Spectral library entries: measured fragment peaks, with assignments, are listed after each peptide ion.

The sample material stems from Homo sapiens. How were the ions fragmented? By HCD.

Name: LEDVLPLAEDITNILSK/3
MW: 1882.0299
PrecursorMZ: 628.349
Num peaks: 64
110.072 25
129.102 13 y1-H2O
130.086 7 y1-NH3
147.113 12 y1
173.092 9 internal AE-CO
183.149 26 internal LP-CO
187.108 8 internal DV-CO
201.087 18 internal AE
201.123 20 internal LS
211.144 24 internal LP
215.104 10 internal DV
215.139 26 a2
216.098 15 internal TN
223.155 40
227.066 8 internal ED-H2O
234.145 46 y2
243.134 21 b2
245.077 15 internal ED
251.150 66
282.181 18 internal PLA
316.114 15 internal AED
328.186 9 internal DVL
329.182 25 internal ITN
334.186 12
338.179 7
344.145 16 internal EDV
347.229 32 y3
355.070 20
358.160 37 b3
411.224 16 internal PLAE
429.238 22
439.218 7 b4-H2O
442.265 10 internal ITNI
457.230 43 b4
460.312 14 y4
471.246 11
524.310 9
525.294 11
526.249 48 internal PLAED
542.319 20 a5
554.284 9
557.284 8
570.313 60 b5
574.357 27 y5
594.299 21
618.857 14
639.334 16 internal PLAEDI
657.371 14 y12++
667.366 32 b6
675.403 100 y6
691.370 20
694.413 8
780.450 16 b7
788.486 32 y7
804.455 14
851.492 9 b8
903.513 60 y8
917.546 14
1004.574 82
1014.554 10 y9-H2O
1032.557 42 y9
1083.608 13
1103.596 32 y10
1117.658 16
How sure: very high

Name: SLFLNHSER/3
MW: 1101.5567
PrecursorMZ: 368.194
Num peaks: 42
110.072 1 immonium H
120.081 25 immonium F
128.107 5
129.102 3
130.086 1
136.076 1
147.113 1
149.045 5
157.134 6
167.055 1
173.129 100 a2
175.120 12 y1
175.132 1
201.124 16 b2
233.166 30 internal LF-CO
252.109 1 internal NH
261.161 10 internal LF
264.523 1
272.971 2
281.052 2
295.620 2
299.062 5
304.163 2 y2
310.176 3
321.653 3 y5++
322.920 2
327.042 2
327.079 47
341.230 1
378.195 3 y6++
391.195 11 y3
412.093 2
421.209 6
451.730 17 y7++
484.268 2
528.253 16 y4
538.289 2
568.360 2
625.271 3 y5-NH3
642.299 30 y5
725.435 2
755.378 3 y6
How sure: very high

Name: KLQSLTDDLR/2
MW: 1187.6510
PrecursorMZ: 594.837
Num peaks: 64
129.103 46
157.134 2
167.056 3
175.120 10 y1
195.114 4
197.166 7
212.140 4
215.140 2 internal LT
216.099 1 internal QS
217.137 3
221.085 3
224.176 5 b2-H2O
225.160 2 b2-NH3
239.095 9
241.092 2
242.151 3 internal LQ
242.187 7 b2
244.166 4
245.132 1
281.051 1
285.011 12
286.011 9
287.007 5
288.204 100 y2
299.062 9
301.061 3
325.224 3
329.181 2 internal LQS
344.977 1
352.234 8 b3-H2O
353.221 4 b3-NH3
355.071 36
356.072 38
357.069 27
358.068 2
370.246 8 b3
403.232 12 y3
416.040 3
419.998 4
457.279 3 b4
465.239 4 y8-H2O++
511.804 1
518.257 3 y4
529.276 3
552.351 2 b5-H2O
570.366 6 b5
576.274 1
585.829 7 p-H2O++
586.326 12 p-NH3++
619.306 18 y5
732.389 10 y6
786.436 4 b7
819.422 36 y7
883.453 3 b8-H2O
884.442 4 b8-NH3
901.465 37 b8
929.475 7 y8-H2O
930.459 17 y8-NH3
943.491 2
944.482 2
947.482 46 y8
1022.593 3
1060.566 33 y9
1070.552 1
How sure: very high

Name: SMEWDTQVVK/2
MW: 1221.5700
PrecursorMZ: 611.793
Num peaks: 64
120.082 7
129.102 17 y1-H2O
130.066 7
130.086 16 y1-NH3
136.076 42
143.071 4
143.082 98
147.113 26 y1
159.091 11 immonium W
171.077 6
175.120 6
186.088 6
191.085 100 a2
197.130 4
217.083 8 internal DT
219.080 52 b2
221.093 11
230.115 6 internal TQ
238.120 7
239.096 9
246.182 24 y2
261.092 6 internal ME
270.125 11
283.145 6
284.011 7
287.055 40
298.120 9
299.063 9
300.063 6
316.154 5
327.132 6 internal DTQ-H2O
329.182 6 internal TQV
345.142 4 internal DTQ
345.251 25 y3
348.122 21 b3
349.152 30
355.070 37
356.070 43
357.068 22
415.219 11
444.209 13 internal DTQV
444.317 3
473.310 10 y4
491.803 7
496.185 3
514.197 7
514.287 7
543.388 6
547.324 3
574.356 32 y5
630.287 8
642.251 6
673.431 3
689.383 60 y6
741.321 7
759.339 5
759.460 32
872.544 17
873.547 18
875.461 81 y7
911.463 7
986.497 19 y8-H2O
1004.504 69 y8
1057.630 7
How sure: very high

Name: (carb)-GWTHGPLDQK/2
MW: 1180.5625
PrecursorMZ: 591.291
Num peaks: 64
101.071 14 immonium Q
110.072 84 immonium H
129.066 6
129.102 68 y1-H2O
130.065 17
130.087 28 y1-NH3
132.081 7
147.113 43 y1
155.082 8 internal GP
157.098 8
159.092 70 immonium W
167.093 6 internal HG-CO
187.087 9
195.088 15 internal HG
211.119 12 internal TH-CO
216.114 12
228.135 6
239.114 18 internal TH
239.150 15
240.135 24
244.093 5 internal DQ
244.108 26
257.161 56 y2-H2O
258.145 100 y2-NH3
268.167 6 internal GPL
275.172 39 y2
287.114 28 b2
296.136 6 internal THG
326.172 6 internal PLD
355.162 6
383.193 20 internal GPLD
388.163 9 b3
390.199 23 y3
397.712 24 y7++
405.226 7 internal HGPL
448.237 10 y8++
454.219 5
482.216 10 internal WTHG
497.228 10 a4
507.210 10 b4-H2O
511.251 7
520.252 46
525.221 17 b4
539.237 13
565.215 6
569.786 11
582.243 24 b5
600.336 25 y5
621.301 22
630.322 14
639.348 5 y6-H2O
640.330 8 y6-NH3
648.311 6
657.358 69 y6
666.320 5
749.369 6
764.388 6 a7
792.380 10 b7
794.418 37 y7
800.429 10
864.403 28
890.382 7
895.466 16 y8
907.408 22 b8
How sure: very high